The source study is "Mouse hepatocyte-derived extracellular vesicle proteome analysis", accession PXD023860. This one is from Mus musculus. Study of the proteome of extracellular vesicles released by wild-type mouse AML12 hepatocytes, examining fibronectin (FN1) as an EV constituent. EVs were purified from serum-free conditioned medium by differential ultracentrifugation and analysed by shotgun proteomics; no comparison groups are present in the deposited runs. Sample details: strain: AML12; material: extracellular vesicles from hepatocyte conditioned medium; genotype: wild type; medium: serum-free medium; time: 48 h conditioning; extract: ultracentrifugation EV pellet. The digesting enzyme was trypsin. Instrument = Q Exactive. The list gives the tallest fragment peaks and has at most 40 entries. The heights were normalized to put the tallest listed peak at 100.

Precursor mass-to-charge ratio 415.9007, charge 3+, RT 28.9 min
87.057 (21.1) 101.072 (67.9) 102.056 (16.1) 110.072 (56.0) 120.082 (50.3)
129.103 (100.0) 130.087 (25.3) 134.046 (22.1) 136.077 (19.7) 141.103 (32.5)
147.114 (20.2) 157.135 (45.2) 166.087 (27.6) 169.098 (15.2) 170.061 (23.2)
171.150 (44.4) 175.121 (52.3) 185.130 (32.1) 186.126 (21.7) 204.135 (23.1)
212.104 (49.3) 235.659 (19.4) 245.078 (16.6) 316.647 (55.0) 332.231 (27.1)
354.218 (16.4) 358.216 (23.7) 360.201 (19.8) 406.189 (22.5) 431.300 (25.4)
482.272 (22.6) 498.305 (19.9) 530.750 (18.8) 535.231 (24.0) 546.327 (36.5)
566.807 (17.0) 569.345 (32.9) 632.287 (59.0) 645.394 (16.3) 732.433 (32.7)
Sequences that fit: {"IASNQSVDVK[+57.0215]K": "75%"}
Peak assignments: 87.057 is imm(N); 101.072 is imm(Q); 129.103 is y1-18; 130.087 is y1-17; 147.114 is y1; 157.135 is a2; 185.130 is b2; 332.231 is y2; 431.300 is y3; 546.327 is y4; 566.807 is y10^2; 645.394 is y5; 732.433 is y6